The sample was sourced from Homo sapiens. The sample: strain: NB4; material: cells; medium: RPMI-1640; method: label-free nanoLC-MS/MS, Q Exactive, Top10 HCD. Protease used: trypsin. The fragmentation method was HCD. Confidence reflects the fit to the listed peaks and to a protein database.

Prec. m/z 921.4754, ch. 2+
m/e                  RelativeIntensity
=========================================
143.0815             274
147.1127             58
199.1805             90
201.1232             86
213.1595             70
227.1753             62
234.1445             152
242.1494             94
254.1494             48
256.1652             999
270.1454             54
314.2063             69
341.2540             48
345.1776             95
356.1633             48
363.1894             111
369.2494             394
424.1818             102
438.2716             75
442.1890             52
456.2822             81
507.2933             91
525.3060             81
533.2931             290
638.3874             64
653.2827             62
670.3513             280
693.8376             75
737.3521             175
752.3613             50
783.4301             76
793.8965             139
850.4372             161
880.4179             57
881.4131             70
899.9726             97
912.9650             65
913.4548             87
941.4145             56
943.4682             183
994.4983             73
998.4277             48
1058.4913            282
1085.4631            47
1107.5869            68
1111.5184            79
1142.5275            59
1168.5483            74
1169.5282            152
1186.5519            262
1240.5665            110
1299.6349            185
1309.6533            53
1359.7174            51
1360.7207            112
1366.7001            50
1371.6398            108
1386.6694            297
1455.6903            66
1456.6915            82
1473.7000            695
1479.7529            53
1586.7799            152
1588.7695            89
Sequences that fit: {"(carb)-VLISSLQDC(cam)LHGIESK": "99%"}
Mods: carbamylation on the N-terminus and carbamidomethylation on C9
Intensity explained: 78%
Bonds covered: 14 of 15
Observed mass: 1840.936 Da
Peak annotations: 256.1652 (b2+), 1473.7000 (y13+), 369.2494 (b3+), 1386.6694 (y12+), 533.2931 (y5+), 1058.4913 (y9+), 670.3513 (y6+), 143.0815 (b1+), 1186.5519 (y10+), 1299.6349 (y11+), 943.4682 (y8+), 737.3521 (y13++), 850.4372 (y15++), 234.1445 (y2+), 1169.5282 (y10-NH3+), 1586.7799 (y14+), 793.8965 (y14++), 363.1894 (y3+), 345.1776 (y3-H2O+), 242.1494 (int LQ), 199.1805 (int LI-CO), 201.1232 (int IS), 1456.6915 (y13-H2O+ 13C), 456.2822 (b4+), 525.3060 (b5-H2O+), 783.4301 (y7+), 693.8376 (y12++), 438.2716 (b4-H2O+), 1168.5483 (y10-H2O+), 314.2063 (int LIS), 1455.6903 (y13-H2O+), 912.9650 (parent-NH3++), 638.3874 (b6-H2O+), 227.1753 (int LI), 147.1127 (y1+), 1479.7529 (b13+), 1309.6533 (b11+), 341.2540 (a3+)